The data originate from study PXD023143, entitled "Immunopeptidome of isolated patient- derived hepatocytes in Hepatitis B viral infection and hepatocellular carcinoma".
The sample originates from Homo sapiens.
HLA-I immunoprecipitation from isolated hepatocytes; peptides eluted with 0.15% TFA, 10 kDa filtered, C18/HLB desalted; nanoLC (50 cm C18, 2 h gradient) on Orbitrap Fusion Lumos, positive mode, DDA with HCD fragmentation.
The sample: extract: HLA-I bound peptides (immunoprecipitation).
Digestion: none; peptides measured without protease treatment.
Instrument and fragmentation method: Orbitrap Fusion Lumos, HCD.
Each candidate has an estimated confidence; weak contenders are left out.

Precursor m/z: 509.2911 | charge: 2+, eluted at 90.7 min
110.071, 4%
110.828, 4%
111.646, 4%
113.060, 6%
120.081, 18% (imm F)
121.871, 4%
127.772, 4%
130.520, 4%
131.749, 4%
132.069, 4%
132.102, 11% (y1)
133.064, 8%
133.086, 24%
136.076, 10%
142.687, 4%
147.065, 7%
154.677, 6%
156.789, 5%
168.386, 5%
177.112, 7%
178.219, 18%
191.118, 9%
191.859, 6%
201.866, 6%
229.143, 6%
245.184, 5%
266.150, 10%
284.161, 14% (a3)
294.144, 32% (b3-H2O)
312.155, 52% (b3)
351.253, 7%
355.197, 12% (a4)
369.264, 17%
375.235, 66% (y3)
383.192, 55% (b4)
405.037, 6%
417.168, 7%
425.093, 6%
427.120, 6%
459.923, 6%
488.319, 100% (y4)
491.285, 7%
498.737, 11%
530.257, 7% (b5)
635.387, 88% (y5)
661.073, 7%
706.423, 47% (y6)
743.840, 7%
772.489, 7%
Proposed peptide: (pyro)-QSIAFISRL - 0.99
Modifications: cyclisation to pyroglutamate on the N-terminus
Molecular formula: C47H76N12O13
Calculated monoisotopic mass: 1016.5655 Da
Share of listed intensity explained: 65%
Bond coverage: 5 of 8
Protein's organism: Homo sapiens